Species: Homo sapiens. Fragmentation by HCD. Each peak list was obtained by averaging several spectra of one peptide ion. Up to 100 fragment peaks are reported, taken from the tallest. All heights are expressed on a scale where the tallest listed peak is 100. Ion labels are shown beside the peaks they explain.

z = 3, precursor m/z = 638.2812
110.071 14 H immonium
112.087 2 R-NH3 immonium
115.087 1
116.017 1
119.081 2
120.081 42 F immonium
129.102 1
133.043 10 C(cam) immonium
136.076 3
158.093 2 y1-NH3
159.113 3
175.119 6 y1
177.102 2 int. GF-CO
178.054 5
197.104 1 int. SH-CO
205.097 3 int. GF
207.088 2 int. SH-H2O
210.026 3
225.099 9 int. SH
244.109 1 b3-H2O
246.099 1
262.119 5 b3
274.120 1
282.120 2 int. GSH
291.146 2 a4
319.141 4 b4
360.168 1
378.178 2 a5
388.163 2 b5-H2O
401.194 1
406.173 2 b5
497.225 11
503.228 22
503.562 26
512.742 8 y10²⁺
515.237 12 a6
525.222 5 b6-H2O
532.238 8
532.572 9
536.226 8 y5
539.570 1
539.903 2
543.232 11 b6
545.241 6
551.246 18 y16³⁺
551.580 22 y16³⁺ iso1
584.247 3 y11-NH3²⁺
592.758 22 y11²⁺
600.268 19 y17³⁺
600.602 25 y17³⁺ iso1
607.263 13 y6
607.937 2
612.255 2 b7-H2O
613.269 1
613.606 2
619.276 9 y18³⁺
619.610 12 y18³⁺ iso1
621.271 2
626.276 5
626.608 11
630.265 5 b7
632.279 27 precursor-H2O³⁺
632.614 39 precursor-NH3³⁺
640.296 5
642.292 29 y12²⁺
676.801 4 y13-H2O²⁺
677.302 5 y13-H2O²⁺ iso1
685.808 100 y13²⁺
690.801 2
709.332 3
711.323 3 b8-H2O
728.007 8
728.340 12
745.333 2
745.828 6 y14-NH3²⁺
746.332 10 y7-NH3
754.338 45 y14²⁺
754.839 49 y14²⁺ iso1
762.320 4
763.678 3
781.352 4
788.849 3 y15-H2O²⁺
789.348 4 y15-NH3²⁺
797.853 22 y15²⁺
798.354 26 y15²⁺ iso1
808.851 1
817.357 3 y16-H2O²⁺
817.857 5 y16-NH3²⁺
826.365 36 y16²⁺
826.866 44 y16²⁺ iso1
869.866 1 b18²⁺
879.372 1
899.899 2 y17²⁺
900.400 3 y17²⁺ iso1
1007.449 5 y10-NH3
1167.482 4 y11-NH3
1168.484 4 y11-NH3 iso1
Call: GGFGSHSVC[+57.0215]GGFRAGSC[+57.0215]GR
Certainty: 0.99
Modifications: carbamidomethylation on C9 and carbamidomethylation on C17; Calculated monoisotopic mass: 1911.8217 Da; Intensity explained: 82%; Cleavages seen: 12 of 18